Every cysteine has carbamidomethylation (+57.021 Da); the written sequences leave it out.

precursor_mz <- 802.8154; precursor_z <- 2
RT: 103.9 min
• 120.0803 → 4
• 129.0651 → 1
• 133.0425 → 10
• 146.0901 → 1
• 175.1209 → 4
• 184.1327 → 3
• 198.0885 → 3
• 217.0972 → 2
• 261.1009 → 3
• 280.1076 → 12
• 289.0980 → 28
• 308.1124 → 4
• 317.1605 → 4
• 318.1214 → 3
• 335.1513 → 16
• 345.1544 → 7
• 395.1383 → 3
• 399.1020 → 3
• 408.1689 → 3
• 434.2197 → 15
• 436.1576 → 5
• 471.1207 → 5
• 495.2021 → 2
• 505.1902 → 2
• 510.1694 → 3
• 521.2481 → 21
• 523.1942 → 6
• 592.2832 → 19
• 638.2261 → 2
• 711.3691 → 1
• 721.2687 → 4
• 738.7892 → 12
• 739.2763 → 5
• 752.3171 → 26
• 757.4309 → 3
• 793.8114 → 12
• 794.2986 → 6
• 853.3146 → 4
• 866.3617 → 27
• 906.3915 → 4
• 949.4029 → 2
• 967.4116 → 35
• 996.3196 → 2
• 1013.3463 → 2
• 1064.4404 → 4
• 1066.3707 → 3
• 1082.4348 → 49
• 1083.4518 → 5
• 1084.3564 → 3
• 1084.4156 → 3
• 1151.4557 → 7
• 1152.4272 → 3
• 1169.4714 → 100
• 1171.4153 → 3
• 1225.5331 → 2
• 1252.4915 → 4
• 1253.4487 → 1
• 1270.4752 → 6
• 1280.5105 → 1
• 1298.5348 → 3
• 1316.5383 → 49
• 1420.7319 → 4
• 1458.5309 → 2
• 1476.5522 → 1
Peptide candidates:
1. GACFSDTNCASVCR	0.99
Modifications: only the fixed ones
Elemental formula: C61H97N21O24S3
Theoretical neutral mass: 1603.6177 Da
Error: -0.9 ppm
Intensity explained: 88%
Cleavages seen: 12 of 13
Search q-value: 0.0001
Precursor neutral mass: 1603.616 Da
Residues whose order the peaks leave open: G1-A2
Assigned peaks:
• 120.0803 → 4 Imm-F
• 129.0651 → 1 b2
• 133.0425 → 10 Imm-C(cam)
• 146.0901 → 1 unassigned
• 175.1209 → 4 y1
• 184.1327 → 3 unassigned
• 198.0885 → 3 unassigned
• 217.0972 → 2 unassigned
• 261.1009 → 3 a3
• 280.1076 → 12 unassigned
• 289.0980 → 28 b3
• 308.1124 → 4 unassigned
• 317.1605 → 4 unassigned
• 318.1214 → 3 y2-NH3
• 335.1513 → 16 y2
• 345.1544 → 7 unassigned
• 395.1383 → 3 int(CFS)
• 399.1020 → 3 unassigned
• 408.1689 → 3 a4
• 434.2197 → 15 y3
• 436.1576 → 5 b4
• 471.1207 → 5 unassigned
• 495.2021 → 2 a5
• 505.1902 → 2 b5-H2O
• 510.1694 → 3 int(CFSD)
• 521.2481 → 21 y4
• 523.1942 → 6 b5
• 592.2832 → 19 y5
• 638.2261 → 2 b6
• 711.3691 → 1 unassigned
• 721.2687 → 4 b7-H2O
• 738.7892 → 12 y12++
• 739.2763 → 5 b7
• 752.3171 → 26 y6
• 757.4309 → 3 unassigned
• 793.8114 → 12 precursor-H2O++
• 794.2986 → 6 precursor-NH3++
• 853.3146 → 4 b8
• 866.3617 → 27 y7
• 906.3915 → 4 unassigned
• 949.4029 → 2 y8-H2O
• 967.4116 → 35 y8
• 996.3196 → 2 b9-NH3
• 1013.3463 → 2 b9
• 1064.4404 → 4 y9-H2O
• 1066.3707 → 3 b10-H2O
• 1082.4348 → 49 y9
• 1083.4518 → 5 unassigned
• 1084.3564 → 3 unassigned
• 1084.4156 → 3 unassigned
• 1151.4557 → 7 y10-H2O
• 1152.4272 → 3 y10-NH3
• 1169.4714 → 100 y10
• 1171.4153 → 3 b11
• 1225.5331 → 2 unassigned
• 1252.4915 → 4 b12-H2O
• 1253.4487 → 1 b12-NH3
• 1270.4752 → 6 b12
• 1280.5105 → 1 unassigned
• 1298.5348 → 3 y11-H2O
• 1316.5383 → 49 y11
• 1420.7319 → 4 unassigned
• 1458.5309 → 2 unassigned
• 1476.5522 → 1 y12

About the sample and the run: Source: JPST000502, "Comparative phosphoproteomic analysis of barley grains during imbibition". Peptides were produced with trypsin as the protease. Spectra from TripleTOF 5600.